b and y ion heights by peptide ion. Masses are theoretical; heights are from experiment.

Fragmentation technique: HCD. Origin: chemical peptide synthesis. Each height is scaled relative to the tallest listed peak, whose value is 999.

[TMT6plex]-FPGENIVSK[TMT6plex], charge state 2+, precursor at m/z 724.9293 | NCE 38
376.276|260 y1
377.239|999 b1
463.308|539 y2
474.291|40 b2
531.313|40 b3
536.814|140 y8++
562.376|440 y3
660.355|100 b4
675.460|110 y4
774.398|170 b5
789.503|160 y5
887.482|100 b6
918.546|60 y6
975.567|100 y7
986.551|90 b7
1072.620|779 y8

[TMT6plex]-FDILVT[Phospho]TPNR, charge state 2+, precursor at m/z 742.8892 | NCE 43
175.119|320 y1
289.162|20 y2
377.239|180 b1
386.215|190 y3
492.266|999 b2
605.350|480 b3
718.434|410 b4
817.502|70 b5

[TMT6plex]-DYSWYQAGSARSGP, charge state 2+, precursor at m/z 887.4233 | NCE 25
260.124|300 y3
345.197|999 b1
508.260|500 b2
595.292|340 b3
631.316|290 y7
702.353|380 y8
757.865|789 b11++
781.372|460 b4
829.892|579 b13++
830.411|849 y9
944.435|390 b5
993.475|410 y10
1072.494|450 b6
1179.554|330 y11
1266.586|320 y12
1429.650|480 y13

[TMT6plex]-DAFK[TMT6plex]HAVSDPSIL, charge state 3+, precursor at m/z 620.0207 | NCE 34
132.102|110 y1
245.186|120 y2
345.197|140 b1
416.234|50 b2
429.271|60 y4
460.784|300 b4++
529.313|430 b5++
563.303|30 b3
564.832|450 b6++
614.366|370 b7++
657.882|130 b8++
715.396|999 b9++
763.922|40 b10++
807.438|130 b11++
920.561|10 b4

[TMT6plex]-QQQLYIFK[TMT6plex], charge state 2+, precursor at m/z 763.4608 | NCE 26
358.229|839 b1
376.276|739 y1
486.287|519 b2
523.344|999 y2
584.850|20 y7++
614.346|549 b3
636.428|579 y3
727.430|819 b4
799.492|879 y4
890.493|689 b5
912.576|450 y5
1003.577|709 b6
1040.634|400 y6
1150.646|400 b7
1168.693|649 y7

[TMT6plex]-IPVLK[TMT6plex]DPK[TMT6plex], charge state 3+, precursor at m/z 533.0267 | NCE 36
343.254|490 b1
376.276|40 y1
473.328|829 y2
505.362|30 b5++
529.852|60 y5++
539.375|30 b3
562.876|529 b6++
579.387|20 y6++
588.355|40 y3
627.913|999 y7++
652.460|20 b4
945.613|10 y4
1058.697|10 y5
1124.744|20 b6

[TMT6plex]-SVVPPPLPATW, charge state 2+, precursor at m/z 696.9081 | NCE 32
205.097|60 y1
306.145|270 y2
317.202|20 b1
377.182|10 y3
416.271|130 b2
474.235|310 y4
515.339|999 b3
612.392|80 b4
781.424|30 y7
878.477|80 y8
919.581|579 b7
1087.671|30 b9

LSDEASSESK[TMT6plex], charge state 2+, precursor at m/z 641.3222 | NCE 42
201.123|140 b2
316.150|170 b3
376.276|370 y1
463.308|899 y2
592.350|440 y3
679.382|629 y4
766.414|999 y5
837.452|440 y6
966.494|70 y7
1081.521|50 y8

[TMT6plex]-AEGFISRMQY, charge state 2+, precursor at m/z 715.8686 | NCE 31
182.081|20 y1
301.207|80 b1
310.140|30 y2
430.250|100 b2
487.271|40 b3
495.782|130 b7++
561.302|60 b8++
625.332|150 b9++
634.340|999 b4
684.313|50 y5
747.424|190 b5
797.397|40 y6
834.456|50 b6
944.466|30 y7
1001.487|200 y8
1130.530|130 y9

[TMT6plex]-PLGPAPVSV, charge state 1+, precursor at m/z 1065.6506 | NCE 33
205.118|10 y2
327.223|40 b1
401.239|220 y4
440.307|779 b2
472.277|20 y5
497.328|669 b3
569.329|70 y6
594.381|100 b4
626.351|60 y7
665.418|999 b5
762.471|40 b6
861.540|290 b7
948.572|130 b8

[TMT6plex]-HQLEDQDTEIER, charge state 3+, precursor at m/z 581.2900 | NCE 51
175.119|400 y1
184.118|180 b1++
248.147|230 b2++
304.162|90 y2
304.690|10 b3++
367.229|999 b1
417.246|140 y3
495.288|470 b2
546.288|60 y4
608.372|50 b3
647.336|140 y5
737.414|20 b4
762.363|40 y6
852.441|20 b5
890.421|10 y7

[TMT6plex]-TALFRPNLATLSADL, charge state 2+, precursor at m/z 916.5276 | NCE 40
132.102|234 y1
247.129|506 y2
331.218|666 b1
402.255|789 b2
405.198|49 y4
515.339|999 b3
571.848|173 b8++
607.366|419 b9++
657.890|728 b10++
662.407|506 b4
714.432|321 b11++
757.948|321 b12++
793.467|49 b13++
818.509|123 b5
850.980|345 b14++
1029.604|74 b7
1142.688|62 b8
1170.648|25 y11
1213.725|62 b9
1314.773|111 b10
1317.716|86 y12
1427.857|49 b11
1430.800|62 y13
1501.837|99 y14

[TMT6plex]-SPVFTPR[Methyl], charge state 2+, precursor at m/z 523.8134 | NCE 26
189.135|160 y1
286.187|100 y2
317.202|999 b1
365.716|50 y6++
387.235|40 y3
513.323|190 b3
534.303|50 y4
633.372|50 y5
660.392|220 b4
730.425|659 y6
761.440|490 b5
858.492|40 b6